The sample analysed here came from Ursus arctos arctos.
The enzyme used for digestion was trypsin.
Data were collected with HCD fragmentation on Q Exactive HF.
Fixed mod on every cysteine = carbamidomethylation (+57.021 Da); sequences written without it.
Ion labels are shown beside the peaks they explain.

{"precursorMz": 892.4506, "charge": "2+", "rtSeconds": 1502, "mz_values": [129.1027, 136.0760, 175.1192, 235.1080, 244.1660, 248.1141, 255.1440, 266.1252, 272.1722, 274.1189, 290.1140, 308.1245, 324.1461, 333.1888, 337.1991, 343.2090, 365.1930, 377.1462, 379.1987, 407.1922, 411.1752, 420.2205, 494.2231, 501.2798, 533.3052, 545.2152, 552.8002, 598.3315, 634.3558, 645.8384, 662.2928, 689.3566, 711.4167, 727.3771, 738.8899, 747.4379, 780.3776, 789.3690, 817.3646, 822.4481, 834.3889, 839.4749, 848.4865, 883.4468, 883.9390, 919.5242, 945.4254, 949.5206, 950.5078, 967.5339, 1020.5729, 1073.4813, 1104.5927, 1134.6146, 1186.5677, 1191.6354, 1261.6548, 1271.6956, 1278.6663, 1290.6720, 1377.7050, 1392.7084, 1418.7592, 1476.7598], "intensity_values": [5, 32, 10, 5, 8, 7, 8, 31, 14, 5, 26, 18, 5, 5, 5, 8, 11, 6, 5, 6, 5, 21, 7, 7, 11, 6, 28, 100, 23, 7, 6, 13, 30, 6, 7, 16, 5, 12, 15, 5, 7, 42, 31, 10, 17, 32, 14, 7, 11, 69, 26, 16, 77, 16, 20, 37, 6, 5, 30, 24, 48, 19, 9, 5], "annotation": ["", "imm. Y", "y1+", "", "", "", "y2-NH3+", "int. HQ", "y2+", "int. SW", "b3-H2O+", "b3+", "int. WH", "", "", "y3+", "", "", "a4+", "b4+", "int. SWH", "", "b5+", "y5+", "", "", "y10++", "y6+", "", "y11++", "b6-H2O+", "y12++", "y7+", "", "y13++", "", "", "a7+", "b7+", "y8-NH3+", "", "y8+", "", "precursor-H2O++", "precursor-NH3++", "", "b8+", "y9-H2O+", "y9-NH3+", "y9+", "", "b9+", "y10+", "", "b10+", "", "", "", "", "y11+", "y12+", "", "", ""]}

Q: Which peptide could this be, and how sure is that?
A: GSYVSWHQQLPGTAPR (confidence 99%)